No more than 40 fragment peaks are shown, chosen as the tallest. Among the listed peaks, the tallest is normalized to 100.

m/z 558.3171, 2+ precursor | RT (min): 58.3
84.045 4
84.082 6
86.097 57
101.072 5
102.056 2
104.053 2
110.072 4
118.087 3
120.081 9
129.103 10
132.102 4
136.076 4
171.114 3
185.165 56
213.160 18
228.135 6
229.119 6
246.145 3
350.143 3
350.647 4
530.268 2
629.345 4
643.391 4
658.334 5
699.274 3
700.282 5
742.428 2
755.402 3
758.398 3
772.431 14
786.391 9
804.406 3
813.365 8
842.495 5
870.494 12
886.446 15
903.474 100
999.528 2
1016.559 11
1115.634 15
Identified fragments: 903.47 (y7); 86.10 (Imm-L/I); 185.17 (a2); 213.16 (b2); 886.45 (y7-NH3); 1115.63 (precursor); 772.43 (y6); 870.49 (b7); 1016.56 (y8); 228.14 (y2-H2O); 229.12 (y2-NH3); 842.50 (a7); 101.07 (Imm-Q); 629.35 (b5); 643.39 (y5); 84.05 (Imm-E-H2O); 755.40 (y6-NH3); 246.15 (y2); 118.09 (y1); 104.05 (Imm-M); 102.06 (Imm-E); 742.43 (b6); 999.53 (y8-NH3)
What it could be:
  VIMERLQQV	99%
PTMs: none | Monoisotopic mass: 1114.6169 Da | Precursor error: +2.5 ppm | Matched intensity: 80% | Protein's organism: Homo sapiens

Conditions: Sampled organism(s): Homo sapiens. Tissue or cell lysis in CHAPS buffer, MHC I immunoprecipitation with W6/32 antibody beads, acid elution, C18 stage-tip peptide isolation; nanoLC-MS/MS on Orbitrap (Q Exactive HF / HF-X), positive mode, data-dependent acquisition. Sample conditions: extract: MHC class I immunoprecipitated peptides. The analysis was done without digesting the sample with a protease.